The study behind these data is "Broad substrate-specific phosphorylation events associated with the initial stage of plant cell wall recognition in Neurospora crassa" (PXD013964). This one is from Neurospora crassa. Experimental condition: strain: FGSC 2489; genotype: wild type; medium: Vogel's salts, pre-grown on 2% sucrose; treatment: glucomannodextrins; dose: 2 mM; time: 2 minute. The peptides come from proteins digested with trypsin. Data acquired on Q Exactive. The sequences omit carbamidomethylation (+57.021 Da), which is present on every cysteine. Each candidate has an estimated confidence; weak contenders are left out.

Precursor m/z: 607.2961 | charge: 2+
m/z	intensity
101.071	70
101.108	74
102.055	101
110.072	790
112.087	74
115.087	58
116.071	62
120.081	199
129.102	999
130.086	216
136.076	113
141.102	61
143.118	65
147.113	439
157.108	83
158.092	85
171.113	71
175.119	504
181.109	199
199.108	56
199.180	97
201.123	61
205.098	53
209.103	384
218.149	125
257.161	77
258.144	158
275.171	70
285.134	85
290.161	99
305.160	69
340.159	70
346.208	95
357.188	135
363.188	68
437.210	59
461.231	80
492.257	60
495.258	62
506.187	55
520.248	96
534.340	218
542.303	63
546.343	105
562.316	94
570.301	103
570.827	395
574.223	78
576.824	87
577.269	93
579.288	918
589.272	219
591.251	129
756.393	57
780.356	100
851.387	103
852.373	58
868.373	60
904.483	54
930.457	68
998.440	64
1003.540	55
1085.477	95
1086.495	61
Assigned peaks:
immonium Q: 101.071
a1: 101.108
immonium F: 120.081
y1-H2O: 129.102
y1-NH3: 130.086
y1: 147.113
b2-NH3: 199.108
y2-H2O: 257.161
y2-NH3: 258.144
y2: 275.171
y3: 346.208
y4: 461.231
y7: 780.356
y8: 851.387
b8: 868.373
y9: 998.440
y10: 1085.477
Top candidate: KSFAGFDDAQK
Conf.: very strong
PTMs: none | Molecular formula: C54H80N14O18 | Precursor mass error: +0.1 ppm | Intensity explained: 31% | Bonds covered: 8 of 10 | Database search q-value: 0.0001 | Protein: Nuclear segregation protein (NCU05304, Q7S8Z6) | Location: 162-172 | Precursor neutral mass: 1212.578 Da | Order not shown by the fragments: G5-D7